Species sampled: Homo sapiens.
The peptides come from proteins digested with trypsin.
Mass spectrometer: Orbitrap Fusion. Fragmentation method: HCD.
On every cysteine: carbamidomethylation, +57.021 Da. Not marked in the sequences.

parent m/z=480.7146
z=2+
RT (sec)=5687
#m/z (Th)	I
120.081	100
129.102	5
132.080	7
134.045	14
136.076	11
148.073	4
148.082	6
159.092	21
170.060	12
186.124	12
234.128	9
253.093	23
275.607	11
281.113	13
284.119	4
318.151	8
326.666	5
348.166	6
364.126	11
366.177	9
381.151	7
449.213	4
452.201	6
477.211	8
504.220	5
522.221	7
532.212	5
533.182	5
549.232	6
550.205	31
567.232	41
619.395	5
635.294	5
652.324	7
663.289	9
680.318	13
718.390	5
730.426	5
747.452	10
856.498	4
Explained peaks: y1 134.045, y2 281.113, b3 452.201, b4 567.232, b4++ 284.119, b5 680.318, b4-NH3 550.205, b4-NH3++ 275.607, b5-NH3 663.289, a5 652.324, HD internal 253.093, HDL internal 366.177, QHD internal 381.151, immonium F 120.081, immonium W 159.092
Peptide: WQHDLFD
Posterior probability: 0.90
Modifications: none; Elemental formula: C45H57N11O13; Bonds covered: 4 of 6; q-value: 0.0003; Source protein: THO complex subunit 4 (ALYREF, Q86V81); Location: 87-93; Protein's organism: Homo sapiens; Stretches of unproven order: W1-H3